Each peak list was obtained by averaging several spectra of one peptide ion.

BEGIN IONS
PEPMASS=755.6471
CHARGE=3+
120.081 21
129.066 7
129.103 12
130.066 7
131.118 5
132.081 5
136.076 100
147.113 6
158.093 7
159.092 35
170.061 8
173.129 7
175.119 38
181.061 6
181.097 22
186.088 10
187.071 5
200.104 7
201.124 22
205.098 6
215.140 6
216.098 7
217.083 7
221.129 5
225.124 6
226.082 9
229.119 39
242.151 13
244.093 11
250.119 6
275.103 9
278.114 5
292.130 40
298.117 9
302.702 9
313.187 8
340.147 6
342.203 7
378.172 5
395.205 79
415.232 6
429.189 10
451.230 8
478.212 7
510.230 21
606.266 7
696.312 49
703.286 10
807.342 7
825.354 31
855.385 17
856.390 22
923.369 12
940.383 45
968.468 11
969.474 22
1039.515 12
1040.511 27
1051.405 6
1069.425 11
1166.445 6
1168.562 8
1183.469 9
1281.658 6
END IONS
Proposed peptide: YQWQNYGAANEN[+0.9840]EWDGYR
Probability correct: 0.99
Modifications: deamidation on N12
Chemical formula: C101H129N27O34
Calculated monoisotopic mass: 2263.9195 Da
Explained intensity: 56%
Bonds covered: 10 of 17
Identified fragments:
129.066  int(GA)
136.076  immonium Y
158.093  y1-NH3
159.092  immonium W
175.119  y1
186.088  int(AN)
200.104  int(GAA)
216.098  int(NE-CO)
226.082  int(NE-H2O)
244.093  int(NE)
250.119  int(NY-CO)
275.103  b2-NH3
278.114  int(NY)
292.130  b2
340.147  y5-NH3^2
395.205  y3
429.189  int(WQN)
478.212  b3
510.230  y4
606.266  b4
696.312  y5
703.286  b5-NH3
807.342  y6-H2O
825.354  y6
923.369  b7-NH3
1069.425  y8
1166.445  y9-NH3
1183.469  y9

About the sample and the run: Material from Escherichia coli was analysed. Fragmented using HCD.